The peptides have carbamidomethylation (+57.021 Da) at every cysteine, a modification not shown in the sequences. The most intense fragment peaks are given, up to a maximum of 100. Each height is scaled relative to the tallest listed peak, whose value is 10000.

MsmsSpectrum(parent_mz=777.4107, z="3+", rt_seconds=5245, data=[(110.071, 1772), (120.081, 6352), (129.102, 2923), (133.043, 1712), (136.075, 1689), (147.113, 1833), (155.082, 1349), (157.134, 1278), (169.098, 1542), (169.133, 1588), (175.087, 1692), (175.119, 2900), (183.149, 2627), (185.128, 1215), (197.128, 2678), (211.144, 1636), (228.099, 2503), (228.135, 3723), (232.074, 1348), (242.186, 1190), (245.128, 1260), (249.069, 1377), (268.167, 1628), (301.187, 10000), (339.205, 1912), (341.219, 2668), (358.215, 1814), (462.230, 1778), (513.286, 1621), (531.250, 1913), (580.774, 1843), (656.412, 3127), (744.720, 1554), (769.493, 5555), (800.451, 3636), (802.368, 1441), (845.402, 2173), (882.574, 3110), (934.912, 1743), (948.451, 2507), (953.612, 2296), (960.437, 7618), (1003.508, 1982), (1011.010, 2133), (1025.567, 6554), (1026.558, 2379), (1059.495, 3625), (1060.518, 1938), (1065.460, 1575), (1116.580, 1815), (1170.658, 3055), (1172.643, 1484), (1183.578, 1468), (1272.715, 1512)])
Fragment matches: 120.081: imm F, 129.102: y1-H2O, 133.043: imm C(cam), 147.113: y1, 155.082: int. PG, 157.134: int. AI-CO, 169.133: a2, 183.149: int. PI-CO, 185.128: int. AI, 197.128: b2, 211.144: int. PI, 228.135: int. LN, 232.074: int. CA, 242.186: int. LK, 301.187: y3, 341.219: int. ILN, 358.215: int. PIF, 656.412: y6, 769.493: y7, 845.402: b8, 882.574: y8, 953.612: y9, 960.437: b9, 1011.010: y19++, 1059.495: b10, 1170.658: y11
Best hit: VPIFSDGEDVTGCAILNLKPGK
Probability: 99%
Modifications: only the fixed ones
Precursor mass error: +4.9 ppm
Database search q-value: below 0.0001
From protein: Vacuolar protein sorting-associated protein 26, putative (TGME49_263500, S8F892)
Location: 107-128
Neutral mass: 2329.210 Da

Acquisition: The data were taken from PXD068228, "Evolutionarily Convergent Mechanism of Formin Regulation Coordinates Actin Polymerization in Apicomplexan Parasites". organism=Toxoplasma gondii ME49. Experimental condition: strain: ME49; extract: in-gel tryptic digest. The digesting enzyme was trypsin. Spectra were acquired on Orbitrap Eclipse.